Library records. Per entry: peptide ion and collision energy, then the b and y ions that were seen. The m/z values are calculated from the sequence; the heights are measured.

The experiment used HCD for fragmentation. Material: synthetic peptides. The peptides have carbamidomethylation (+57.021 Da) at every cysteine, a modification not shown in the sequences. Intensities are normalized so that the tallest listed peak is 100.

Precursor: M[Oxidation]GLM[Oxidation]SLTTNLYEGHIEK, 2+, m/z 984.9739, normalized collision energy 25
m/z 1693.79 I 4 b15
m/z 1651.80 I 19 y14
m/z 1580.71 I 6 b14
m/z 1504.76 I 44 y13
m/z 1417.73 I 20 y12
m/z 1386.63 I 4 b12
m/z 1304.65 I 100 y11
m/z 1257.59 I 4 b11
m/z 1203.60 I 49 y10
m/z 1102.55 I 24 y9
m/z 1094.52 I 9 b10
m/z 988.51 I 18 y8
m/z 981.44 I 4 b9
m/z 911.92 I 13 b16^2
m/z 911.46 I 6 y16^2
m/z 882.95 I 13 y15^2
m/z 875.43 I 37 y7
m/z 847.40 I 5 b15^2
m/z 826.40 I 20 y14^2
m/z 790.86 I 7 b14^2
m/z 766.35 I 11 b7
m/z 712.36 I 24 y6
m/z 665.30 I 17 b6
m/z 583.32 I 27 y5
m/z 552.22 I 8 b5
m/z 526.30 I 6 y4
m/z 465.18 I 37 b4
m/z 389.24 I 9 y3
m/z 318.15 I 37 b3
m/z 276.16 I 10 y2
m/z 205.06 I 9 b2
m/z 147.11 I 5 y1

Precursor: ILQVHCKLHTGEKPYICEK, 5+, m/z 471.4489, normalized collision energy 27
m/z 881.93 I 6 y14^2
m/z 809.39 I 16 y6
m/z 712.33 I 9 y5
m/z 709.69 I 10 y17^3
m/z 681.33 I 12 y11^2
m/z 667.00 I 57 y16^3
m/z 633.98 I 53 y15^3
m/z 612.80 I 19 y10^2
m/z 602.32 I 9 b15^3
m/z 588.29 I 19 y14^3
m/z 562.28 I 12 y9^2
m/z 549.27 I 17 y4
m/z 454.56 I 7 y11^3
m/z 440.25 I 72 b7^2
m/z 436.19 I 10 y3
m/z 405.20 I 30 y6^2
m/z 377.21 I 100 b9^3
m/z 227.18 I 11 b2
m/z 147.11 I 31 y1

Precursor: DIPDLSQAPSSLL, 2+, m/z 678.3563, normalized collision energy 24
m/z 1224.61 I 6 b12
m/z 1127.59 I 14 y11
m/z 1111.53 I 16 b11
m/z 1024.49 I 5 b10
m/z 937.46 I 2 b9
m/z 915.51 I 2 y9
m/z 840.41 I 42 b8
m/z 802.43 I 15 y8
m/z 769.37 I 10 b7
m/z 715.40 I 6 y7
m/z 641.31 I 7 b6
m/z 587.34 I 48 y6
m/z 554.28 I 24 b5
m/z 516.30 I 100 y5
m/z 441.20 I 9 b4
m/z 419.25 I 2 y4
m/z 332.22 I 8 y3
m/z 326.17 I 17 b3
m/z 245.19 I 25 y2
m/z 229.12 I 27 b2
m/z 132.10 I 19 y1

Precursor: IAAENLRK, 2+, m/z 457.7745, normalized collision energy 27
m/z 801.46 I 72 y7
m/z 730.42 I 100 y6
m/z 659.38 I 34 y5
m/z 401.23 I 75 y7^2
m/z 365.71 I 88 y6^2
m/z 185.13 I 56 b2
m/z 147.11 I 93 y1

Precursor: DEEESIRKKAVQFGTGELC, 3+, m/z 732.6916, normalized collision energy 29
m/z 1413.73 I 1 b12
m/z 1285.67 I 2 b11
m/z 1186.61 I 1 b10
m/z 1115.57 I 1 b9
m/z 1009.51 I 47 b18^2
m/z 976.50 I 2 y17^2
m/z 952.97 I 66 b17^2
m/z 911.98 I 1 y16^2
m/z 888.45 I 10 b16^2
m/z 859.94 I 7 b15^2
m/z 859.38 I 2 b7
m/z 847.46 I 1 y15^2
m/z 809.42 I 3 b14^2
m/z 783.33 I 1 y7
m/z 780.90 I 4 b13^2
m/z 707.37 I 3 b12^2
m/z 643.34 I 2 b11^2
m/z 605.30 I 1 y11^2
m/z 593.81 I 1 b10^2
m/z 590.19 I 1 b5
m/z 579.24 I 1 y5
m/z 558.29 I 1 b9^2
m/z 503.16 I 1 b4
m/z 478.20 I 1 y4
m/z 421.18 I 1 y3
m/z 374.12 I 3 b3
m/z 292.13 I 27 y2
m/z 245.08 I 5 b2
m/z 179.05 I 100 y1

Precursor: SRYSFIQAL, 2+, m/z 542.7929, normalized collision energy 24
m/z 953.48 I 36 b8
m/z 882.45 I 100 b7
m/z 754.39 I 64 b6
m/z 641.30 I 29 b5
m/z 591.35 I 1 y5
m/z 494.24 I 3 b4
m/z 477.25 I 47 b8^2
m/z 444.28 I 3 y4
m/z 441.73 I 41 b7^2
m/z 407.20 I 1 b3
m/z 377.70 I 18 b6^2
m/z 331.20 I 14 y3
m/z 321.16 I 1 b5^2
m/z 244.14 I 2 b2
m/z 203.14 I 61 y2
m/z 132.10 I 28 y1